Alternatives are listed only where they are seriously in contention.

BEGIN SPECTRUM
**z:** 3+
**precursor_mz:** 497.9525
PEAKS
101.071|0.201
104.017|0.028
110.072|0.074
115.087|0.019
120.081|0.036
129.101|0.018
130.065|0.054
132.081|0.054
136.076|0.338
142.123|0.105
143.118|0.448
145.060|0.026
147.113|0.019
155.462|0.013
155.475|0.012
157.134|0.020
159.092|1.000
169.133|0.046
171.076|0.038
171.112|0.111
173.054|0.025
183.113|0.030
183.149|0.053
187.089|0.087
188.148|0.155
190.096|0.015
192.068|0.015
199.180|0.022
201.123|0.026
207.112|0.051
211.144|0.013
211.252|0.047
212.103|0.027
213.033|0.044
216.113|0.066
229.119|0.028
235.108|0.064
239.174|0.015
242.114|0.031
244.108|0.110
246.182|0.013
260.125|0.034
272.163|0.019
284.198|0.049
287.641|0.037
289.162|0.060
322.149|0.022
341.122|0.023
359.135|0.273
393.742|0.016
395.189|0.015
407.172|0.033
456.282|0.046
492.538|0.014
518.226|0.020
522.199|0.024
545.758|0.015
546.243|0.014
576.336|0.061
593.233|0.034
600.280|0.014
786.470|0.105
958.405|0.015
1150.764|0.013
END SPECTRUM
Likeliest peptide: GITSAYLPLSATAVK - highly likely, 90%
PTMs: none | Formula: C68H114N16O21 | Precursor mass error: +0.8 ppm | Share of listed intensity explained: 27% | Bonds covered: 6 of 14 | Protein: Uncharacterized aminotransferase YhxA (yhxA, P33189) | Protein's organism: Bacillus subtilis
Fragment annotation:
147.113: y1
246.182: y2
576.336: y6
786.470: y8
393.742: y8^2
171.112: b2
272.163: b3
129.101: y1-H2O
201.123: y4-NH3^2
143.118: a2
242.114: internal TSA-H2O
260.125: internal TSA
136.076: immonium Y

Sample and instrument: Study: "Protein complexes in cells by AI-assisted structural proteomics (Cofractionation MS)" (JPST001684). organism=Bacillus subtilis subsp. subtilis str. 168. Conditions of this sample: strain: 168. Enzyme used for proteolysis: trypsin. Measurements were performed with Q Exactive as the instrument.